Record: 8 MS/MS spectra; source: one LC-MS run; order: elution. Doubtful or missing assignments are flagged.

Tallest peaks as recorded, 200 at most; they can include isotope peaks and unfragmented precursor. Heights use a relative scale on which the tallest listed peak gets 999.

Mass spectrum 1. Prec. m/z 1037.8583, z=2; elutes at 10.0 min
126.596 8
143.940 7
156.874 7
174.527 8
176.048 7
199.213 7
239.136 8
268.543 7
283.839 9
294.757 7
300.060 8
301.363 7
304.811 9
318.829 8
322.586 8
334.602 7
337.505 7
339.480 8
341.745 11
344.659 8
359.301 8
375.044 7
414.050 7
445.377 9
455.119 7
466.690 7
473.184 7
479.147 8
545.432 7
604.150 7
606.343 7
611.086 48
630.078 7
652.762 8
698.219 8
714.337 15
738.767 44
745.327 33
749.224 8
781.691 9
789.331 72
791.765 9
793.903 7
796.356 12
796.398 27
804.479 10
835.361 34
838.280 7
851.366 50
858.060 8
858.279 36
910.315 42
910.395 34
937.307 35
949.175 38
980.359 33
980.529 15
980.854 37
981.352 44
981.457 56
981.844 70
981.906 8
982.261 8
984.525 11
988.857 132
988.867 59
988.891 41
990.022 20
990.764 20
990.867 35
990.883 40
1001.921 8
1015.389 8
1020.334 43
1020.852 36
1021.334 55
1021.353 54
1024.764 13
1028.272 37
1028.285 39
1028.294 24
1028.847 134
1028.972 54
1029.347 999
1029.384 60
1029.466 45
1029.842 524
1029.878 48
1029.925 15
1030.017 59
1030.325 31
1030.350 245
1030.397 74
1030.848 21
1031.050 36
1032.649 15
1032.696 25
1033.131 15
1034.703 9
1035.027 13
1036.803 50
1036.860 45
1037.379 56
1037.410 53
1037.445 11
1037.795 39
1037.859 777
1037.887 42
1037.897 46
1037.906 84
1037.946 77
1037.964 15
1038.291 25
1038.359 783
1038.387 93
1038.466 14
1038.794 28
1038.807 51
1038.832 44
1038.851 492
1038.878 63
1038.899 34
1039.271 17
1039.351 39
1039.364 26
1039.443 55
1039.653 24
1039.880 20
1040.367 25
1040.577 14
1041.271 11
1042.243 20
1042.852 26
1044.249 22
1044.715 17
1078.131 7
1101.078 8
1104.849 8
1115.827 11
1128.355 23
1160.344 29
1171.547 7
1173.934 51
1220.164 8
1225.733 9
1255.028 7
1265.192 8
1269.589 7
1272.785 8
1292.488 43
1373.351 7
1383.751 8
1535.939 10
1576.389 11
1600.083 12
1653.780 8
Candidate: QNGSNDS(ph)DRY(ph)SDNEEGK
Chance of being right: 40%
Other contenders: QNGSNDS(ph)DRYS(ph)DNEEGK (15%)
Neutral mass: 2073.702 Da
Peak labels (first sequence): 738.77 y12-98^2, 988.87 precursor-98^2, 1021.35 y8, 1028.85 precursor-18^2, 1029.35 precursor-17^2, 1029.84 precursor-17^2+i, 1037.86 precursor^2, 1292.49 y10

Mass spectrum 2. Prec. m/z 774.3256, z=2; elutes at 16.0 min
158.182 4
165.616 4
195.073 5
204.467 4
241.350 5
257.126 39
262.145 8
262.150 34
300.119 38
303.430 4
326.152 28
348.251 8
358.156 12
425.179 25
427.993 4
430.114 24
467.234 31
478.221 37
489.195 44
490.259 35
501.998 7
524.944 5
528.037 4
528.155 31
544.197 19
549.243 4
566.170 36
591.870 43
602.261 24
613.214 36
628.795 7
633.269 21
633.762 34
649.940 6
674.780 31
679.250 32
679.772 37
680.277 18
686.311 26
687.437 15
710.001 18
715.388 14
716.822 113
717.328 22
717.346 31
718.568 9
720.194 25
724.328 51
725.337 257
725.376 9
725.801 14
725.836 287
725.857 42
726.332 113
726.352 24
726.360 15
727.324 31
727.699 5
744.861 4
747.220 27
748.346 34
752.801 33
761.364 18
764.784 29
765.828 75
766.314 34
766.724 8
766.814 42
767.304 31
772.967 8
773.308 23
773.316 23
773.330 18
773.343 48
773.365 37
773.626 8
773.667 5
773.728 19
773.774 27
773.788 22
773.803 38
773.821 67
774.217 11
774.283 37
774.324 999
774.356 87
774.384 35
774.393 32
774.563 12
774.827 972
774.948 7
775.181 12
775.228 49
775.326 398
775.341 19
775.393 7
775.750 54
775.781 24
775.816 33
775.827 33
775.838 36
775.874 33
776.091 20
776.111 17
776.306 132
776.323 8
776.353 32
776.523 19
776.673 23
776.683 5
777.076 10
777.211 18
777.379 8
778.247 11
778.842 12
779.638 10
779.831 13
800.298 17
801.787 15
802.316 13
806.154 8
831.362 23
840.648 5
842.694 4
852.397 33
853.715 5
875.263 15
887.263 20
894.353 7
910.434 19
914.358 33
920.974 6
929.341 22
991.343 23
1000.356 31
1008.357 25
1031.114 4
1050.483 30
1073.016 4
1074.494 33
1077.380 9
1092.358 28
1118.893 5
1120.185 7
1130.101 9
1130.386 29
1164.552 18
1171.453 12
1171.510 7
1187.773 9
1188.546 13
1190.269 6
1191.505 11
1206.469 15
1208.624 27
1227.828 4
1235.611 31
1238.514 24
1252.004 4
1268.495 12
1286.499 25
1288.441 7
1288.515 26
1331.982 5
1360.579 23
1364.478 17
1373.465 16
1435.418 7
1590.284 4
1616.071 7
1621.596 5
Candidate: KMT(ph)GSNTEEIDSR
Chance of being right: 35%
Other contenders: KMTGSNT(ph)EEIDSR (35%); KMTGS(ph)NTEEIDSR (30%)
Protein: Oxidation resistance protein 1 (OXR1, Q8N573); Protein positions: 303-315; Neutral mass: 1546.637 Da
Peak labels (first sequence): 262.15 y2, 490.26 y4, 725.34 precursor-98^2, 725.84 precursor-98^2+i, 726.33 precursor-98^2+2i, 748.35 y6, 774.32 precursor^2, 800.30 b7, 831.36 b8-98, 929.34 b8, 1050.48 y9, 1171.45 b10, 1268.50 b11-18, 1286.50 b11, 1288.52 y11

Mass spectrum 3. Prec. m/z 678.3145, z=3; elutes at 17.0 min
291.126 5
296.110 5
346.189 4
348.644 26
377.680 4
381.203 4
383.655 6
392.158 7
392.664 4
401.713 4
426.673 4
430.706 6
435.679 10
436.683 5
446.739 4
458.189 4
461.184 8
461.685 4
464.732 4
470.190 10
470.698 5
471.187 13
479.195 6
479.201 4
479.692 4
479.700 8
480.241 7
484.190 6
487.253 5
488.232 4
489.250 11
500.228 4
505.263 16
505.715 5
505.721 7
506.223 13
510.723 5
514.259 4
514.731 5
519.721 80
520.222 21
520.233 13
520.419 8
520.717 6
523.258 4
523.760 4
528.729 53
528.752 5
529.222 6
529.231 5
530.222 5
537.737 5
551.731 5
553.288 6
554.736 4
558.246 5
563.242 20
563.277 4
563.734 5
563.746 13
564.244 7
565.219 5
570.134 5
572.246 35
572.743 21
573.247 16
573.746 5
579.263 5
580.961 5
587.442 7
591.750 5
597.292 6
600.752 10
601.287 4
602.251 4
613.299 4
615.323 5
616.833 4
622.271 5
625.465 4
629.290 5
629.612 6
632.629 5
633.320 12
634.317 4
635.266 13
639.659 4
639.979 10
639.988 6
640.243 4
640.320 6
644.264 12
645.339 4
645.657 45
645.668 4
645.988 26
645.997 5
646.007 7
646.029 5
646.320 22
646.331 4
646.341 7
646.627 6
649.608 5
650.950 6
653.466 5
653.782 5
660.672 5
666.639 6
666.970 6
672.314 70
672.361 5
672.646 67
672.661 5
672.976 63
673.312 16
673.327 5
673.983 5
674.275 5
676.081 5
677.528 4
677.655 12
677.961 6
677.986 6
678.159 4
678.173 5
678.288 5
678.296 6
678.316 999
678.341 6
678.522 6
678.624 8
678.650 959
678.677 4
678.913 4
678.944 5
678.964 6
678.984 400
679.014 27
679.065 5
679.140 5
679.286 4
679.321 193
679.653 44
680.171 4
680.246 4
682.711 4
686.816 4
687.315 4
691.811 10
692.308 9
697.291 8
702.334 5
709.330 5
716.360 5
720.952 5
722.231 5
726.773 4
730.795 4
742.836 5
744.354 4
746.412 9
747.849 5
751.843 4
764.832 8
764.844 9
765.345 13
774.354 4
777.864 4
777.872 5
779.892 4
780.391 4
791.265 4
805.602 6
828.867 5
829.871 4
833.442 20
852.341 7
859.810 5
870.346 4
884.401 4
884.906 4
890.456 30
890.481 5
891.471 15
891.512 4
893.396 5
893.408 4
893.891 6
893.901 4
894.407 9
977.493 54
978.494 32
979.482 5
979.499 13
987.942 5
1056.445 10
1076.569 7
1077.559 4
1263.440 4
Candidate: RRS(ph)TDSSSVSGSLQQETK
Chance of being right: 60%
Other contenders: RRST(ph)DSSSVSGSLQQETK (25%); RRSTDS(ph)SSVSGSLQQETK (5%)
Protein: Caspase activity and apoptosis inhibitor 1 (CAAP1, Q9H8G2); Protein positions: 87-104; Neutral mass: 2031.922 Da
Peak labels (first sequence): 291.13 b4^2, 348.64 b5^2, 383.66 b6-17^2, 392.16 b6^2, 392.66 b6^2+i, 426.67 b7-18^2, 435.68 b7^2, 470.19 b8-18^2, 479.20 b8^2, 479.69 b8^2+i, 480.24 y9-18^2, 487.25 y4-18, 488.23 y4-17, 489.25 y9^2, 505.26 y4, 519.72 b9-18^2, 520.22 b9-18^2+i, 523.26 b10-98^2, 523.76 b10-98^2+i, 528.73 b9^2, 529.23 b9^2+i, 563.24 b4-18, 563.73 b10-17^2, 572.25 b10^2, 572.74 b10^2+i, 573.25 b10^2+2i, 573.75 b10^2+3i, 591.75 b11-18^2, 600.75 b11^2, 615.32 y5-18, 633.32 y5, 634.32 y5+i, 635.27 b12-18^2, 644.26 b12^2, 645.66 precursor-98^3, 645.99 precursor-98^3+i, 646.00 precursor-98^3+i, 672.31 precursor-18^3, 672.65 precursor-18^3+i, 672.98 precursor-18^3+2i, 673.31 precursor-18^3+3i, 678.32 precursor^3, 691.81 b13-18^2, 692.31 b13-18^2+i, 746.41 y6, 764.84 b14^2, 765.35 b14^2+i, 779.89 b15-98^2, 780.39 b15-98^2+i, 828.87 b15^2, 833.44 y7, 852.34 b7-18, 870.35 b7, 884.40 b16-18^2, 884.91 b16-18^2+i, 890.46 y8, 893.40 b16^2, 893.89 b16^2+i, 893.90 b16^2+i, 977.49 y9, 978.49 y9+i, 979.50 y9+2i, 1056.45 b9, 1076.57 y10

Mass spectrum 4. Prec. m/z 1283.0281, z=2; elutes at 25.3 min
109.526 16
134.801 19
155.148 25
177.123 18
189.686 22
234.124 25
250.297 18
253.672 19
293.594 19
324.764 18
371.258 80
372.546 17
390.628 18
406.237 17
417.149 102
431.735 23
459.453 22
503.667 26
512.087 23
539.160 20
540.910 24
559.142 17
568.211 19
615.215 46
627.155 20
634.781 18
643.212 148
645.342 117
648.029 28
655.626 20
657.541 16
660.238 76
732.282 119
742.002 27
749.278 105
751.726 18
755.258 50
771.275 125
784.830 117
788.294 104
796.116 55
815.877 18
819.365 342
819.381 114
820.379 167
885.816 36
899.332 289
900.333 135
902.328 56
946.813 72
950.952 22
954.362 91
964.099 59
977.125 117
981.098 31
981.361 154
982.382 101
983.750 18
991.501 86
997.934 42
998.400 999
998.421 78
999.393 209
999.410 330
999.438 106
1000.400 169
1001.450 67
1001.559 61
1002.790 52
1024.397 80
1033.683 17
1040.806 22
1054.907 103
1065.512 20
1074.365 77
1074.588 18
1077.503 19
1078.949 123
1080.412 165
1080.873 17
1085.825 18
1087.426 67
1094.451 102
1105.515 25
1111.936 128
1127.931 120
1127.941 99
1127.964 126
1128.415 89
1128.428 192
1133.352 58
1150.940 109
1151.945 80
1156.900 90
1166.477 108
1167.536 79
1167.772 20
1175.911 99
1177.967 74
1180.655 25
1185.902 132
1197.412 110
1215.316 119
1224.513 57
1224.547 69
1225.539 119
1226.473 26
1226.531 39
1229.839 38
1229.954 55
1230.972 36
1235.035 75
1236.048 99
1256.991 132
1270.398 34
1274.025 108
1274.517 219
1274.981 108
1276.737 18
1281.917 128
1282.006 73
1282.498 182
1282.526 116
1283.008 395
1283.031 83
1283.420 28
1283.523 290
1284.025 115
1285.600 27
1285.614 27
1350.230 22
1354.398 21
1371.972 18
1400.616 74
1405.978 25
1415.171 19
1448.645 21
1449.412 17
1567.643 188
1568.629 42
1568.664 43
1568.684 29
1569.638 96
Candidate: (pyro)-QENC(cam)GAQQVPAGPGTST(ph)PPSS(ph)PVR
Chance of being right: 50%
Other contenders: (pyro)-QENC(cam)GAQQVPAGPGTS(ph)TPPSS(ph)PVR (20%); (pyro)-QENC(cam)GAQQVPAGPGTST(ph)PPS(ph)SPVR (10%)
Neutral mass: 2564.042 Da
Peak labels (first sequence): 615.22 a6, 643.21 b6, 771.28 b7, 819.38 y7, 899.33 b8, 900.33 b8+i, 981.36 b9-17, 982.38 y8-18, 998.40 b9, 999.41 b9+i, 1087.43 y9, 1166.48 b11, 1274.03 precursor-18^2, 1274.52 precursor-17^2, 1283.03 precursor^2, 1567.64 y15

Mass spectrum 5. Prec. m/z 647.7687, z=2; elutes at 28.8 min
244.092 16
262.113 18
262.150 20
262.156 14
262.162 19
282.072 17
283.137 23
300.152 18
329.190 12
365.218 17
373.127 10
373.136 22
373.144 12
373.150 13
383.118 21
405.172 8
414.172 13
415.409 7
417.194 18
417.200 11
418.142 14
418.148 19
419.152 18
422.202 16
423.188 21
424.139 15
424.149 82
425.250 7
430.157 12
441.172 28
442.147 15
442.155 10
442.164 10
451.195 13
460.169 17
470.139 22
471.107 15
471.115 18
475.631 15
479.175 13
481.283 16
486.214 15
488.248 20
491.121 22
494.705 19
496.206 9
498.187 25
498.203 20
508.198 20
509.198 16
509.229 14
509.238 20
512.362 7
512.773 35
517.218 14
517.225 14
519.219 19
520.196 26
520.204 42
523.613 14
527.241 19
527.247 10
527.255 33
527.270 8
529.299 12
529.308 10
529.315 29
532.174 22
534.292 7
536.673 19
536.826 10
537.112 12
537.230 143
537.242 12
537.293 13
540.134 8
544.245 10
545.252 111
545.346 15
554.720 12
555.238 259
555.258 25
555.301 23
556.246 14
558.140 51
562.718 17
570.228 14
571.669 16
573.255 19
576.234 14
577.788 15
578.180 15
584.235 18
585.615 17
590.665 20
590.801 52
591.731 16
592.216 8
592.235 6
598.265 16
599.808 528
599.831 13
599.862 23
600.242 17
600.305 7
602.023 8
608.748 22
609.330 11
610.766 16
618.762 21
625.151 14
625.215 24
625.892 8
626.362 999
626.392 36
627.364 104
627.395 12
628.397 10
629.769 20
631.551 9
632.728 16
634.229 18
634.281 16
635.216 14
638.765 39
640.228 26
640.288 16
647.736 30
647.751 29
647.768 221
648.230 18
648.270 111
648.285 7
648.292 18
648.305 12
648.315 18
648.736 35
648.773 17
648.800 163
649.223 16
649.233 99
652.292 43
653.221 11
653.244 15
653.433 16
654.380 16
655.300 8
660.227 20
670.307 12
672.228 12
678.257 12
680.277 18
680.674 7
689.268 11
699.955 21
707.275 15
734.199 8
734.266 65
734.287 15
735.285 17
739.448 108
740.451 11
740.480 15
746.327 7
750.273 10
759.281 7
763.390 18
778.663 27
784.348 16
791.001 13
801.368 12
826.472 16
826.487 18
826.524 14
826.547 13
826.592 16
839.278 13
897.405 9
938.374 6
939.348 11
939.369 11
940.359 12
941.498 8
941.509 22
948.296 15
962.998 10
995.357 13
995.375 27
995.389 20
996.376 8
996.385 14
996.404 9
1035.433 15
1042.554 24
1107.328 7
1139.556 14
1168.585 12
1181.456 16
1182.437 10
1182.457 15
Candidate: IGEGGFGC(cam)VY(ph)R
Chance of being right: 90%
Monoisotopic mass: 1293.5213 Da; Share of listed intensity explained: 11%; Protein: Interleukin-1 receptor-associated kinase 1 (IRAK1, P51617); Protein positions: 218-228; Neutral mass: 1293.523 Da
Peak labels: 300.15 b3, 418.15 y2, 441.17 y6^2, 498.19 y8^2, 517.22 y3, 562.72 y9^2, 638.77 precursor-18^2, 647.77 precursor^2, 648.27 precursor^2+i, 660.23 y4-17, 734.27 y5, 938.37 y7, 995.38 y8, 996.38 y8+i, 996.39 y8+i, 1181.46 y10, 1182.46 y10+i

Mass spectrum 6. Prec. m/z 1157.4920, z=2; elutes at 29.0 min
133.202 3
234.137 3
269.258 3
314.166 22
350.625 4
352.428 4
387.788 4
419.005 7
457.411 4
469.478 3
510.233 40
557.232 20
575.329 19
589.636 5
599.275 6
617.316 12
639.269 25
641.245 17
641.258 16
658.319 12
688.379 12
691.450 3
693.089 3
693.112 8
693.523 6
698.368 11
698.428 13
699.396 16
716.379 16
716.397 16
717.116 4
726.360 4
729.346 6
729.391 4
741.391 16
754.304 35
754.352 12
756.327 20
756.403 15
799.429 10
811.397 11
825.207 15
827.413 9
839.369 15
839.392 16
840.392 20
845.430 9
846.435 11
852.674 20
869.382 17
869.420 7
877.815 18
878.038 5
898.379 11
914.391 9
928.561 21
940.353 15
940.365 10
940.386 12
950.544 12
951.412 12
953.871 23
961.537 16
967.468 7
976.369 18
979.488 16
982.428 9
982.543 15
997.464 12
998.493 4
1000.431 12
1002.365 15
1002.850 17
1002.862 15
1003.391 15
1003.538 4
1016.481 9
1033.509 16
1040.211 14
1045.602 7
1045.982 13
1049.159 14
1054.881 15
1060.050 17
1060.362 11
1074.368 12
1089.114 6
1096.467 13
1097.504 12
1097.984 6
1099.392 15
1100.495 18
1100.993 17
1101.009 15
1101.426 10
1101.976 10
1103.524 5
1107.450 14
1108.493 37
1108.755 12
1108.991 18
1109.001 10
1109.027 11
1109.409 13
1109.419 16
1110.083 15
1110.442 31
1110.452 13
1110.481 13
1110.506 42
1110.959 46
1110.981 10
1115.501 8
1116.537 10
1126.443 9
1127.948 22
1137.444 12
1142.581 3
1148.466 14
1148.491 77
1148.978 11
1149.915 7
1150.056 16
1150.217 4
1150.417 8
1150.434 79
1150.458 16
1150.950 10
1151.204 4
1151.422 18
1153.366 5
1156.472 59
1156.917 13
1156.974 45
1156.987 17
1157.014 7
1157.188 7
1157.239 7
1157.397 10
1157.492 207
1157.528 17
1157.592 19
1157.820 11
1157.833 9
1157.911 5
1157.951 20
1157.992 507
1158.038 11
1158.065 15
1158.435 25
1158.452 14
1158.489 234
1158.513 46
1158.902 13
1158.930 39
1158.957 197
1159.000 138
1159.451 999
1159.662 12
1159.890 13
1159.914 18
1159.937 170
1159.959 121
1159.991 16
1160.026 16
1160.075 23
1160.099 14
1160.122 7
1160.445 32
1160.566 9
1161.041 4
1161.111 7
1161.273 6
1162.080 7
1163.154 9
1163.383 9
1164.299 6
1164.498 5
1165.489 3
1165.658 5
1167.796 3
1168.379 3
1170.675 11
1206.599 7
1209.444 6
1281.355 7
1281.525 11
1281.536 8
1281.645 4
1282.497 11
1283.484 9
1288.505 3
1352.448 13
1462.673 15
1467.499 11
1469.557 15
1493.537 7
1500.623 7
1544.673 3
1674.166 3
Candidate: VSITSEVESTSNS(ph)PSSSS(ph)LQK
Chance of being right: 15%
Other contenders: VSITSEVESTSNS(ph)PSSS(ph)SLQK (10%); VSITSEVESTSNS(ph)PSS(ph)SSLQK (10%); VSITSEVESTSNS(ph)PS(ph)SSSLQK (10%)
Neutral mass: 2312.969 Da
Peak labels (first sequence): 617.32 b6, 641.25 y11^2, 698.37 b7-18, 716.38 b7, 827.41 b8-18, 845.43 b8, 982.43 y9-98, 1033.51 b10, 1096.47 y10-98, 1108.49 precursor-98^2, 1108.99 precursor-98^2+i, 1109.00 precursor-98^2+i, 1148.49 precursor-18^2, 1157.49 precursor^2, 1469.56 y13, 1500.62 y14-98

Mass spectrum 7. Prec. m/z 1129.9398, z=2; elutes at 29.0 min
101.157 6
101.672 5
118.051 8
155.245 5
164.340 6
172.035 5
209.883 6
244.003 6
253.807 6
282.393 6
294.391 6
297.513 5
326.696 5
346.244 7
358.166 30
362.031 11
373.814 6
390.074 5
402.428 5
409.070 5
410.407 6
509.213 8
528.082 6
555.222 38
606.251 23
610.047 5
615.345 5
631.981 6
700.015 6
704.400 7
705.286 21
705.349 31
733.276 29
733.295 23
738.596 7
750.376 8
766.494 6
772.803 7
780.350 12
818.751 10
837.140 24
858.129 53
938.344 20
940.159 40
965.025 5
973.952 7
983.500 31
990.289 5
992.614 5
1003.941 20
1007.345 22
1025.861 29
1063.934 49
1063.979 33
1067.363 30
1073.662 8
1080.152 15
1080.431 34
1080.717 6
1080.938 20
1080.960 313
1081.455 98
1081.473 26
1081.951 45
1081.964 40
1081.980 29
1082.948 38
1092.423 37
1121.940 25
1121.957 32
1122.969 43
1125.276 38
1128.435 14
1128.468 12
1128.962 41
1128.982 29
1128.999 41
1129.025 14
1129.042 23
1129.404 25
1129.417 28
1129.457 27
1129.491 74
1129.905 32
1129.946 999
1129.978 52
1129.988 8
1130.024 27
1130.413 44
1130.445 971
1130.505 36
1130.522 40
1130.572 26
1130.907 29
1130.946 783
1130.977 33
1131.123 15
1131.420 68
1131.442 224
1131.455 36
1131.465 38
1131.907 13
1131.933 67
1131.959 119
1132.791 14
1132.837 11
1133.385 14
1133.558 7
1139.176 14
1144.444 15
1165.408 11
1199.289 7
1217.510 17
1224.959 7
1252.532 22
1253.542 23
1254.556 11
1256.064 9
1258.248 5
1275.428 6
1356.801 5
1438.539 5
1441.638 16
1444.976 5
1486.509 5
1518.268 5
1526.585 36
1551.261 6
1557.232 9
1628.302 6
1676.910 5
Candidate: KNDMDEPPPLDY(ph)GSGEDDGK
Chance of being right: 50%
Other contenders: KNDMDEPPPLDYGS(ph)GEDDGK (10%)
Neutral mass: 2257.865 Da
Peak labels (first sequence): 358.17 b3, 733.28 b6, 990.29 y9-17, 1007.35 y9, 1080.96 precursor-98^2, 1081.46 precursor-98^2+i, 1081.95 precursor-98^2+2i, 1081.96 precursor-98^2+2i, 1252.53 b11, 1253.54 b11+i, 1254.56 b11+2i, 1526.59 y14

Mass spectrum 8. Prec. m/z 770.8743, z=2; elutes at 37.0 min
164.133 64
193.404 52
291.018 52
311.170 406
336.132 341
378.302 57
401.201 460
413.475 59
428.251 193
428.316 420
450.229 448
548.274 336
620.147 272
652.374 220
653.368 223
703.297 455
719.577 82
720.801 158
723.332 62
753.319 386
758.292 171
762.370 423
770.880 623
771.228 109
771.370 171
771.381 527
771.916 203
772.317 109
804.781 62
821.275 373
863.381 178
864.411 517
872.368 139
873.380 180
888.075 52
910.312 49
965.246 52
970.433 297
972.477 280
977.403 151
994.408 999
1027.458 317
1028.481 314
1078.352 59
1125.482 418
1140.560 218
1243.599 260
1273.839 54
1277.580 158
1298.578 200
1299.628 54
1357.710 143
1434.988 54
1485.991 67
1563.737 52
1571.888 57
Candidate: IEGTLGVLY(ph)DQPR
Chance of being right: 90%
Monoisotopic mass: 1539.7334 Da; Share of listed intensity explained: 16%; Protein: Mediator of RNA polymerase II transcription subunit 12 (MED12, Q93074); Protein positions: 718-730; Neutral mass: 1539.734 Da
Peak labels: 401.20 b4, 652.37 b7-18, 758.29 y5, 762.37 precursor-17^2, 970.43 y7, 1027.46 y8, 1140.56 y9

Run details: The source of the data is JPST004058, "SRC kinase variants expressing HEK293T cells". Origin (species): Homo sapiens. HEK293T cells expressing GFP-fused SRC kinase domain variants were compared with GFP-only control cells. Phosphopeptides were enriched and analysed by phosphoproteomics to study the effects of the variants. Conditions of this sample: strain: HEK293T; material: cell lysate; extract: TiO2 phosphopeptide enrichment. Cleaved with trypsin.